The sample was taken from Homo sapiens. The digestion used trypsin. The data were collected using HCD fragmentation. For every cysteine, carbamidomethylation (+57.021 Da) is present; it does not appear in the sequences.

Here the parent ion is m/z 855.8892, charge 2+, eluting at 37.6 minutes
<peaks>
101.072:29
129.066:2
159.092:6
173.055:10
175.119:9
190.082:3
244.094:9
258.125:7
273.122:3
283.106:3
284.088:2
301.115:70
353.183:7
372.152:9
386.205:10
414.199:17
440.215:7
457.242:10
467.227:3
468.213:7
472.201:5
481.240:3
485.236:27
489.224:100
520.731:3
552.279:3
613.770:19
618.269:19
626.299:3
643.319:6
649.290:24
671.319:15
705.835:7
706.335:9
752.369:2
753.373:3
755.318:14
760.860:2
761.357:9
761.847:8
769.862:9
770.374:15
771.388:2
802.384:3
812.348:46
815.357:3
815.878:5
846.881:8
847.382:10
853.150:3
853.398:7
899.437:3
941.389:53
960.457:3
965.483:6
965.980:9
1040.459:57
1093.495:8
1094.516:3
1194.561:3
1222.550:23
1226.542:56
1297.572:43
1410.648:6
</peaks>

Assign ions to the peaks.
* 101.072 = immonium Q
* 159.092 = immonium W
* 173.055 = b2
* 175.119 = y1
* 244.094 = int DQ
* 258.125 = int AW
* 273.122 = a3
* 283.106 = b3-H2O
* 284.088 = b3-NH3
* 301.115 = b3
* 386.205 = a4
* 414.199 = b4
* 457.242 = a5
* 467.227 = b5-H2O
* 468.213 = b5-NH3
* 472.201 = y4-NH3
* 485.236 = b5
* 489.224 = y4
* 520.731 = y9++
* 613.770 = y10++
* 618.269 = y5
* 643.319 = a6
* 649.290 = y11++
* 671.319 = b6
* 705.835 = y12++
* 706.335 = y12++ iso1
* 752.369 = b7-H2O
* 755.318 = y6
* 760.860 = y13-H2O++
* 761.357 = y13-NH3++
* 769.862 = y13++
* 770.374 = b7
* 812.348 = y7
* 846.881 = p-H2O++
* 847.382 = p-NH3++
* 899.437 = b8
* 941.389 = y8
* 1040.459 = y9
* 1093.495 = b10
* 1194.561 = a11
* 1222.550 = b11
* 1226.542 = y10
* 1297.572 = y11
* 1410.648 = y12

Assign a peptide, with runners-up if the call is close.
GDQIAWVEGHEPGCR - very high

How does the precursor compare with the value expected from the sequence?
The m/z should be 855.8863 in theory, so the error is +3.4 ppm.

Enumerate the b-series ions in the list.
b2, b3, b4, b5, b6, b7, b8, b10 and b11.

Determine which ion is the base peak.
m/z 489.224 is due to y4, that is, the last 4 residues (PGCR), charge 1+.